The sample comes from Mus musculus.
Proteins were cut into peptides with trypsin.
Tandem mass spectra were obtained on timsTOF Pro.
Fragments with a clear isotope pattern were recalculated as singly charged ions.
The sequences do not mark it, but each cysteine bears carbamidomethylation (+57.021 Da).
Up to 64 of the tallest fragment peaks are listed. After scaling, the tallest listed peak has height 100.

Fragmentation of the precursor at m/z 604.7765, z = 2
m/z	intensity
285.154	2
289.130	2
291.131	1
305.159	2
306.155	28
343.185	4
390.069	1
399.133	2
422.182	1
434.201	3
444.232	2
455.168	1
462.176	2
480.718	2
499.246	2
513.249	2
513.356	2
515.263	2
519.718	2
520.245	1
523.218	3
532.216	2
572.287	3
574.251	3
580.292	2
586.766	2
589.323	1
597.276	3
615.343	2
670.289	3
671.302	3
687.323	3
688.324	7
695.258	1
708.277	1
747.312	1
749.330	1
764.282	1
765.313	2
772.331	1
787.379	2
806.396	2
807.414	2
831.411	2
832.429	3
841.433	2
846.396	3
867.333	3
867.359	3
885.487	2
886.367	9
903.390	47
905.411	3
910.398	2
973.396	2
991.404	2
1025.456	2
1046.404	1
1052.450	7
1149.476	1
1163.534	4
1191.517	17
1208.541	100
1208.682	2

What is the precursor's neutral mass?
1207.538 Da, which is the difference m/z − 1.00728 multiplied by 2.

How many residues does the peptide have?
Residue count: 9.

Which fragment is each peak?
y2+ +MR (306.16), y6+ (765.31), y8+ +WT (1052.45), b2+ +RW (343.19), b3+ +T (444.23), b4+ +Q (572.29), b5+ +D (687.32), b7+ +TD (903.39), y2-NH3+ (289.13), y6-H2O+ (747.31), b5-NH3+ (670.29), b7-NH3+ (886.37), parent+ (1208.54)

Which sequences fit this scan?
RWTQDTDMR
Estimated confidence: 99%

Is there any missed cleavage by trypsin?
The peptide has 1, after R1.

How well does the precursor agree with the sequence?
Calculated m/z 604.7775 implies an error of -1.6 ppm.

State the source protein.
Beta-glucuronidase (Gusb, P12265), residues 110 to 118.